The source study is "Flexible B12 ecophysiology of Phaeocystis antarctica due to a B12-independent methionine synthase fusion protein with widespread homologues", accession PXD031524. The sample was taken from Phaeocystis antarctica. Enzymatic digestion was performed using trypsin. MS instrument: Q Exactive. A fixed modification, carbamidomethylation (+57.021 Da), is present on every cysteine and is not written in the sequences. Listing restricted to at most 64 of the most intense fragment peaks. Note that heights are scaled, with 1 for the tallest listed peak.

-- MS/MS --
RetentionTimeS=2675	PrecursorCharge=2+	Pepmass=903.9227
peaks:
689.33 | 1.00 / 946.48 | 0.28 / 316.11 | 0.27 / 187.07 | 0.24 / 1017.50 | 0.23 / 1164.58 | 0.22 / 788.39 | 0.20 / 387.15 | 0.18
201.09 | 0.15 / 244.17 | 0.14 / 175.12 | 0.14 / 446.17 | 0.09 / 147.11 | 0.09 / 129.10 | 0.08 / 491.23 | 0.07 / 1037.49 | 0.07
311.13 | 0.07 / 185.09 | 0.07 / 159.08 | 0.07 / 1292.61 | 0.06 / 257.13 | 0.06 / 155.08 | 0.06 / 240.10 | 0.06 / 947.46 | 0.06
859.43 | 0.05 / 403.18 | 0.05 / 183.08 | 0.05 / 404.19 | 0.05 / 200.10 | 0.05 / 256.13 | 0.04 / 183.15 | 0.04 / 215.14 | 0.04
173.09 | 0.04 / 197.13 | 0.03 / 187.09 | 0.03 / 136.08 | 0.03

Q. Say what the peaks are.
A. 147.11 -> y1+, 244.17 -> y2+, 404.19 -> y3+, 491.23 -> y4+, 689.33 -> y6+, 788.39 -> y7+, 859.43 -> y8+, 946.48 -> y9+, 1017.50 -> y10+, 1164.58 -> y11+, 1292.61 -> y12+, 187.07 -> b2+, 316.11 -> b3+, 387.15 -> b4+, 129.10 -> y1-H2O+, 159.08 -> a2+, 173.09 -> internal AE-CO, 183.08 -> internal AE-H2O, 197.13 -> internal VP, 200.10 -> internal AQ, 201.09 -> internal AE, 257.13 -> internal QQ, 446.17 -> internal PTSC

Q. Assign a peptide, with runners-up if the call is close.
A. DAEAQQFASAVPTSCPK (prob. 0.99)

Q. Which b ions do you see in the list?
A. b2, b3 and b4.

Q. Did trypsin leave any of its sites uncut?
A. No.

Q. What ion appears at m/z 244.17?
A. m/z 244.17 is labelled y2+, which refers to the last 2 residues (PK), charge 1+.